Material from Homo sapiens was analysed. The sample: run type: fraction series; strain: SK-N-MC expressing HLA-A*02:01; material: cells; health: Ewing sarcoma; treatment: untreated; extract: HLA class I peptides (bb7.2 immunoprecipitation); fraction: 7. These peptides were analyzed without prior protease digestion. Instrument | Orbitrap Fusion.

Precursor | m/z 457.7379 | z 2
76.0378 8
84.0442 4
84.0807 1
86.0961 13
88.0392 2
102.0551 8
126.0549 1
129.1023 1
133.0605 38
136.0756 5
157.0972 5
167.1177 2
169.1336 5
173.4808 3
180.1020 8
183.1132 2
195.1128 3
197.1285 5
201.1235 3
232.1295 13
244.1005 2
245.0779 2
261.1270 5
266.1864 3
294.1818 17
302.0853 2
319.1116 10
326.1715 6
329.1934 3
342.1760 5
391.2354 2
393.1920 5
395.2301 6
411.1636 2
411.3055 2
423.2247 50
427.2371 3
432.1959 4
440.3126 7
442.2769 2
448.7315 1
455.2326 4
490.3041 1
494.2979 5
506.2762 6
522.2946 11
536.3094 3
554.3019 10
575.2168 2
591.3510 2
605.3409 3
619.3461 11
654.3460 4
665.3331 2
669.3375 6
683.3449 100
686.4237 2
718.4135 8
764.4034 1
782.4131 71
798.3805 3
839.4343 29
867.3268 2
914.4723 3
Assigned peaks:
- 133.0605: y2+ +GG
- 232.1295: y3+ +V
- 654.3460: y7+
- 261.1270: b2+ +LM(+15.99)
- 455.2326: b4+ +PP
- 554.3019: b5+ +V
- 683.3449: b6+ +E
- 782.4131: b7+ +V
- 839.4343: b8+ +G
- 197.1285: b2-CH4SO+
- 294.1818: b3-CH4SO+
- 391.2354: b4-CH4SO+
- 490.3041: b5-CH4SO+
- 619.3461: b6-CH4SO+
- 665.3331: b6-H2O+
- 718.4135: b7-CH4SO+
- 764.4034: b7-H2O+
- 427.2371: a4+
- 448.7315: precursor-H2O++
- 914.4723: precursor+
- 129.1023: VG-CO internal
- 157.0972: VG internal
- 167.1177: PP-CO internal
- 195.1128: PP internal
- 326.1715: PVE internal
- 423.2247: PPVE internal
- 522.2946: PPVEV internal
- 84.0442: imm. E-H2O
- 86.0961: imm. L/I
- 102.0551: imm. E
Sequences that fit: {"LM(+15.99)PPVEVGG": "firm"}
Modified residues: oxidation on M2 | Molecular formula: C40H67N9O13S | Theoretical neutral mass: 913.4579 Da | Error: +3.7 ppm | Matched intensity: 77% | Bonds covered: 6 of 8 | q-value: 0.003 | Source protein: Transmembrane emp24 domain-containing protein 1 (TMED1, Q13445) | Organism: Homo sapiens | Observed mass: 913.461 Da | Residues whose order the peaks leave open: L1-M2